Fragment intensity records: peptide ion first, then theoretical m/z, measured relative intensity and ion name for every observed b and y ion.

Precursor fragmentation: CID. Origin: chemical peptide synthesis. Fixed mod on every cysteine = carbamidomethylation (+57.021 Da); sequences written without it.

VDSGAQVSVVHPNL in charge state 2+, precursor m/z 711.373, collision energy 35
[302.135:2.0] b3
[343.198:13.0] y3
[430.193:7.0] b5
[480.257:21.0] y4
[496.780:2.0] y9 2+
[532.298:6.0] y10 2+
[540.278:7.0] b11 2+
[558.252:21.0] b6
[579.325:23.0] y5
[588.804:4.0] b12 2+
[604.325:14.0] y12 2+
[645.826:25.0] b13 2+
[657.320:31.0] b7
[661.839:2.0] y13 2+
[678.393:29.0] y6
[744.352:8.0] b8
[765.425:100.0] y7
[843.421:9.0] b9
[864.494:46.0] y8
[942.489:13.0] b10
[992.552:27.0] y9
[1063.589:5.0] y10
[1079.548:15.0] b11
[1120.611:5.0] y11
[1207.643:3.0] y12

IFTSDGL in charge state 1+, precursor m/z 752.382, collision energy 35
[261.160:12.0] b2
[304.150:20.0] y3
[362.207:18.0] b3
[391.182:15.0] y4
[449.239:5.0] b4
[492.230:100.0] y5
[564.266:98.0] b5
[621.288:43.0] b6
[639.298:15.0] y6

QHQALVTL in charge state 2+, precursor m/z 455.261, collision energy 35
[132.102:3.0] y1
[233.150:76.0] y2
[266.125:1.0] b2
[332.218:13.0] y3
[339.190:3.0] b6 2+
[389.714:59.0] b7 2+
[445.302:2.0] y4
[465.220:1.0] b4
[578.305:22.0] b5
[644.398:1.0] y6
[677.373:100.0] b6
[778.421:15.0] b7